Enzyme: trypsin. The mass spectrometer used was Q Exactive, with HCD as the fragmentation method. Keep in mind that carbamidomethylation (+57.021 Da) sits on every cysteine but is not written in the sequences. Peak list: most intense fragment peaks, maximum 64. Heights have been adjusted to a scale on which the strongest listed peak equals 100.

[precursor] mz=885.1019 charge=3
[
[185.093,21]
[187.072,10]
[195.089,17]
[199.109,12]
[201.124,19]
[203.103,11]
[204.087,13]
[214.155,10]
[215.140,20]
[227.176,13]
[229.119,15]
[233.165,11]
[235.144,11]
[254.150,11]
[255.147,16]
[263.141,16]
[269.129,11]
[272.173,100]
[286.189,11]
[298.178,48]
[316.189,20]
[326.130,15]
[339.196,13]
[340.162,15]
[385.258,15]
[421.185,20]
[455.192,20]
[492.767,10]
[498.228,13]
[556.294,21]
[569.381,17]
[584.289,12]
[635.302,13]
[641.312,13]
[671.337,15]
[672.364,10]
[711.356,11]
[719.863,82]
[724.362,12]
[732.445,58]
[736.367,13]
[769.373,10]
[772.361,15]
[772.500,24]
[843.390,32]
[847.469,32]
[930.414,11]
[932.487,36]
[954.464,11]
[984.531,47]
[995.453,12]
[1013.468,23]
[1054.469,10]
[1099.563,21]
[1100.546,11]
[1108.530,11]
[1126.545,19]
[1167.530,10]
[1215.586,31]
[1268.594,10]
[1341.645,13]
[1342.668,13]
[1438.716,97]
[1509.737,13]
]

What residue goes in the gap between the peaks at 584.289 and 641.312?
The two peaks differ by 57.023; this matches glycine (G), residue mass 57.021.

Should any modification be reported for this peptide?
No, none to report.

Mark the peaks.
mz,ion
185.093,b2-H2O
187.072,int(AD)
195.089,int(HG)
203.103,b2
215.140,int(TL)
227.176,int(LI)
255.147,y2-NH3
272.173,y2
298.178,b3-H2O
316.189,b3
326.130,int(MHG)
340.162,int(APGN)
385.258,y3
455.192,int(PGNAD)
492.767,y8²⁺
556.294,a5
569.381,y5
584.289,b5
641.312,b6
671.337,y12²⁺
711.356,y13-NH3²⁺
719.863,y13²⁺
732.445,y6
769.373,b16-NH3²⁺
772.361,b7
843.390,b8
847.469,y7
930.414,b9
932.487,y18-H2O²⁺
984.531,y8
1013.468,b10-H2O
1099.563,y9
1126.545,b11-H2O
1215.586,b12
1341.645,y12
1438.716,y13
1509.737,y14

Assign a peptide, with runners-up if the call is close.
TTLMHGMASTLAPGNADHDYALIPR (99%)

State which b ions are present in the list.
b2, b3, b5, b6, b7, b8, b9 and b12.

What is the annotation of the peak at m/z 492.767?
The ion observed at m/z 492.767 is y8²⁺. It represents the last 8 residues (HDYALIPR), charge 2+.